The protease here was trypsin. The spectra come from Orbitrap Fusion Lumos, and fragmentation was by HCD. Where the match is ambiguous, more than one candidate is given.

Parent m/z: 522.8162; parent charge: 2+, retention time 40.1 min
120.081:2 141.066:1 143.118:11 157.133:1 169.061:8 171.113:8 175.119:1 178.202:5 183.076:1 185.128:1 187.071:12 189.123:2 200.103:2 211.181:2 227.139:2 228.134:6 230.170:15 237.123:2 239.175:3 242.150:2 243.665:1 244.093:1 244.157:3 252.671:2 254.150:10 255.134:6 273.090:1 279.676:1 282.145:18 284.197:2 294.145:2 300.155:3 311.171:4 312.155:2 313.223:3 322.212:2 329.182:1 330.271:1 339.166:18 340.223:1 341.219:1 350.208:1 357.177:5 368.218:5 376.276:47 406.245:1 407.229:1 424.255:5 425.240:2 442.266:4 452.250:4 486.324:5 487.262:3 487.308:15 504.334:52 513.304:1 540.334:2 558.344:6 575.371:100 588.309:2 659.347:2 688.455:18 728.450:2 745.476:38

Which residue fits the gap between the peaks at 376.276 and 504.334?
The gap amounts to 128.058; the matching residue is glutamine (Q) at residue mass 128.059.

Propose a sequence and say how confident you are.
EGLGLAQK(tmt), probability 99%

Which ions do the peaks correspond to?
y3 575.37
y2 504.33
y1 376.28
y5 745.48
b3-H2O 282.15
y4 688.46
b4-H2O 339.17
whole tag 230.17
y2-NH3 487.31
b2 187.07
internal-GL-CO 143.12
b2-H2O 169.06
internal-GL 171.11
y3-NH3 558.34
internal-GLG 228.13
b4 357.18
y2-H2O 486.32
b5-H2O 452.25
b3 300.16
internal-AQ 200.10
y5-NH3 728.45
internal-GLA 242.15
internal-LGL 284.20
internal-GLGL 341.22
a4 329.18
internal-LA-CO 157.13
internal-LA 185.13

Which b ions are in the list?
b2, b3 and b4.